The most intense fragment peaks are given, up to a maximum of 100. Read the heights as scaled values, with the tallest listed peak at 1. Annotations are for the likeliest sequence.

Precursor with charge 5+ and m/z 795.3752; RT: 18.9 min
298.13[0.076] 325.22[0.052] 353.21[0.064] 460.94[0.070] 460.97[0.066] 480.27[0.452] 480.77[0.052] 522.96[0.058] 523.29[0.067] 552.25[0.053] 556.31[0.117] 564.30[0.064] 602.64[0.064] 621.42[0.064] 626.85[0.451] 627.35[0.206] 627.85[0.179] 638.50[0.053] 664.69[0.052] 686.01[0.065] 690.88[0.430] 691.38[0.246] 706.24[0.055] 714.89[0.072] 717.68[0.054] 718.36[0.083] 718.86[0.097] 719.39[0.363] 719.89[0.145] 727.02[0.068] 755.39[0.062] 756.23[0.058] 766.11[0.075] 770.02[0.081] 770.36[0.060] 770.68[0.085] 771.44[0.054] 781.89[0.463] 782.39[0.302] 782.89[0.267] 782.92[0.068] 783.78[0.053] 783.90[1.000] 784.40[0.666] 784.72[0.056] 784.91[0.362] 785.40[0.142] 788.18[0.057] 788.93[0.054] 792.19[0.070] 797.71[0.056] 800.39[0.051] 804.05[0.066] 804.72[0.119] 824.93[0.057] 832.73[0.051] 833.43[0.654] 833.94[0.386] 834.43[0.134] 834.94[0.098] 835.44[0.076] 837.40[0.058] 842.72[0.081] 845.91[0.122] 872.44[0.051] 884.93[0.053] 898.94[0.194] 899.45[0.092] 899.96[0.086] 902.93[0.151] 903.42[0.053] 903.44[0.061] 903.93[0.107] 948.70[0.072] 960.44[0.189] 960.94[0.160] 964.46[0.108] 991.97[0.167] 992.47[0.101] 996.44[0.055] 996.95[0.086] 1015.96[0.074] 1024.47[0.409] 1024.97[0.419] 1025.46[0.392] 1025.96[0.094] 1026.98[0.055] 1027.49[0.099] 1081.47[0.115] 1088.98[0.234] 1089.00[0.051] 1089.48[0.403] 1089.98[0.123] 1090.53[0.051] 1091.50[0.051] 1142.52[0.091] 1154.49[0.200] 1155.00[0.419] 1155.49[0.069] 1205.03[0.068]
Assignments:
| m/z | ion |
|---|---|
| 781.89 | y14^2+ |
| 902.93 | y16^2+ +NQ |
| 960.44 | y17^2+ +D |
| 1024.97 | y19^2+ +GA |
| 1089.48 | y20^2+ +E |
| 1155.00 | y21^2+ +M |
| 480.27 | b8^2+ |
| 626.85 | b11^2+ +PPV |
| 690.88 | b12^2+ +Q |
| 719.39 | b13^2+ +G |
| 783.90 | b14^2+ +E |
| 833.43 | b15^2+ +V |
| 898.94 | b16^2+ +M |
| 991.97 | b18^2+ +EG |
| 1027.49 | b19^2+ +A |
| 1142.52 | b21^2+ +DN |
| 804.72 | b22^3+ +Q |
| 353.21 | b3-NH3 |
Peptide: GRRPQYSNPPVQGEVMEGADNQGAGEQGRPVRQNMY - 90%
Chemical formula: C164H258N56O56S2; Precursor error: -2.7 ppm; Matched intensity: 40%; Cleavages seen: 13 of 35; Protein match: Y-box-binding protein 1 (YBX1, P67809); Species: Homo sapiens

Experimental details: Sample source (organism): Homo sapiens. The sample: material: neural retina; clinical group: healthy (no visual impairment). Enzyme used for proteolysis: chymotrypsin. Analysis was carried out on timsTOF Pro 2. MS2 resolution: low (0.5 m/z tolerance).